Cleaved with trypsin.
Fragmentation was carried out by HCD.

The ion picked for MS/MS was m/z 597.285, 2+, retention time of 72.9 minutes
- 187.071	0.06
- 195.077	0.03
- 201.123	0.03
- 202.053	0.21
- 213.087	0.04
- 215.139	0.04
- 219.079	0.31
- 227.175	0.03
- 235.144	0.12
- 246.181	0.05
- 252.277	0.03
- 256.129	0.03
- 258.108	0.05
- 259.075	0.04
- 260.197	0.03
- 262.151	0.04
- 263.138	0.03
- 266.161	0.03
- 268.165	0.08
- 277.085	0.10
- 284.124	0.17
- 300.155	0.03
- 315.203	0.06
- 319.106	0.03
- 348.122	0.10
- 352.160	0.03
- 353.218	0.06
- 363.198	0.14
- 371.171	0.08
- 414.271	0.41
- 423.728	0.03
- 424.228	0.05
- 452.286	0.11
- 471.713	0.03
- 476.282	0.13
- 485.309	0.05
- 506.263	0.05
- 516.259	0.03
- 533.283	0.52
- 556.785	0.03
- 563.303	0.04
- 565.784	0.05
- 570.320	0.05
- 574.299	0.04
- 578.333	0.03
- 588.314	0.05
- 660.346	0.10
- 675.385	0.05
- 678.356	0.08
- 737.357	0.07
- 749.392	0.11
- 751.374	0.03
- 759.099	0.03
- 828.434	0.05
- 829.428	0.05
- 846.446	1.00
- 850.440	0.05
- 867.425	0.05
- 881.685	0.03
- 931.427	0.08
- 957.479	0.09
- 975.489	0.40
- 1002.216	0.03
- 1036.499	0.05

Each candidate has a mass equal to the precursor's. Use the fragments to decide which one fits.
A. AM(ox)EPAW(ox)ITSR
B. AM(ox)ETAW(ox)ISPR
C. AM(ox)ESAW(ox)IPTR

A fits best. Tally of matched b and y ions: 10 for A, 5 for B and 5 for C.

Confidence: 90%
Ion assignments: y7 846.446, y8 975.489, b2 219.079, b3-CH4SO 284.124, y3 363.198, y4 476.282, y6 749.392, b3 348.122, y5-H2O 660.346, int(M(ox)E) 277.085, y8-H2O 957.479, int(PAW(ox)) 371.171, y5 678.356, y7-H2O 828.434, int(IT) 215.139, y2 262.151, int(M(ox)E-H2O) 259.075, y7²⁺ 423.728